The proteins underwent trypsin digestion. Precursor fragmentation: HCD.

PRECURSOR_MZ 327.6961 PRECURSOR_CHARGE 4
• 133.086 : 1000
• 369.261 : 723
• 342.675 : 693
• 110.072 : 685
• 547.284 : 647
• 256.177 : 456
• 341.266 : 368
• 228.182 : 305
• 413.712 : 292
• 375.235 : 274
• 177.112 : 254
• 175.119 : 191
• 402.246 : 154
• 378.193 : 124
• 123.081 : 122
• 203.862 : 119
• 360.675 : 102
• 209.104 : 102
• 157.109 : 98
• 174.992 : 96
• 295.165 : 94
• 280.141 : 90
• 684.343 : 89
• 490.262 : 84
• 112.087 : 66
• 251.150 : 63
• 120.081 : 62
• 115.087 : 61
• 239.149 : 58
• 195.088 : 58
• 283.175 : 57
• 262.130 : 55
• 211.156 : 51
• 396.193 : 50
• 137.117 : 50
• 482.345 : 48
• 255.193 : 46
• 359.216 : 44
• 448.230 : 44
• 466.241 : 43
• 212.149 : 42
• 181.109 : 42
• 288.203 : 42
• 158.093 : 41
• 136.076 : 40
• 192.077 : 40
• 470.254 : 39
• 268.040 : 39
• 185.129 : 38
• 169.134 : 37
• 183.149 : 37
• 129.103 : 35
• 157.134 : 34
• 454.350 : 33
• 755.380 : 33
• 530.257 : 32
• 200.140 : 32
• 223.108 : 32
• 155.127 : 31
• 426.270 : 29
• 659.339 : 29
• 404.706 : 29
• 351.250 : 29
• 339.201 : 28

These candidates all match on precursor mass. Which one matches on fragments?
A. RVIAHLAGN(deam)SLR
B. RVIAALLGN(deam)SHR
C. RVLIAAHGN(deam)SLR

C: RVLIAAHGN(deam)SLR. Compare the matched b and y ions: 8 for A, 6 for B and 14 for C.

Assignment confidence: 0.99
Fragment assignments: 369.261: b3, 342.675: y6²⁺, 110.072: imm H, 547.284: y5, 256.177: b2, 341.266: a3, 228.182: a2, 413.712: y8²⁺, 375.235: y3, 175.119: y1, 378.193: y7²⁺, 209.104: int AH, 157.109: y1-H2O, 280.141: int AAH, 684.343: y6, 490.262: y4, 112.087: imm R-NH3, 239.149: b2-NH3, 195.088: int HG, 482.345: b4, 181.109: int AH-CO, 288.203: y2, 158.093: y1-NH3, 470.254: y9²⁺, 185.129: int IA, 157.134: int IA-CO, 454.350: a4, 755.380: y7, 530.257: y5-NH3, 404.706: y8-H2O²⁺, 351.250: b3-H2O